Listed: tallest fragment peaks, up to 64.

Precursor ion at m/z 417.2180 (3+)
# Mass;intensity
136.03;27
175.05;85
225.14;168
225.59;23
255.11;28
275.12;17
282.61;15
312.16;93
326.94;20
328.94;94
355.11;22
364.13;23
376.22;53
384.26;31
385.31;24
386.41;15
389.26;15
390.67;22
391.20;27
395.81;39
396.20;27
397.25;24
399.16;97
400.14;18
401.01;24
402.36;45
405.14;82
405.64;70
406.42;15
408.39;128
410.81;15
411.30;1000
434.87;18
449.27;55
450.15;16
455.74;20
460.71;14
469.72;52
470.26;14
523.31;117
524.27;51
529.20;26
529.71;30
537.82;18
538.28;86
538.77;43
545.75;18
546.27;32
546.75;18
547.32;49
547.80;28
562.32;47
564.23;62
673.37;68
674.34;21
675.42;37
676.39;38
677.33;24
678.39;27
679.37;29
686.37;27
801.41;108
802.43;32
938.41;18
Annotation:
- 136.03: Imm-Y
- 175.05: y1
- 225.14: y3^2+
- 312.16: y2
- 364.13: y5^2+
- 376.22: b1
- 411.30: prec-H2O^3+
- 449.27: y3
- 450.15: y3 iso1
- 469.72: b5^2+
- 523.31: b2
- 524.27: b2 iso1
- 538.28: b6^2+
- 546.27: y4-H2O
- 564.23: y4
- 686.37: b3
- 801.41: b4
- 802.43: b4 iso1
- 938.41: b5
ID: (+304.21)-AFYDHHR
Probability: 99%
Elemental formula: C51[13C]7H81N15[15N]2O14
Monoisotopic mass: 1248.6324 Da
Taxon: Streptomyces formicae

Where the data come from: Origin (species): Streptomyces formicae. The sample: material: whole-cell biomass; medium: SFM agar; time: 5 days growth. Cleaved with trypsin. MS2 spectra: CID, acquired on Orbitrap Eclipse. Fragment m/z values are accurate only to about 0.5.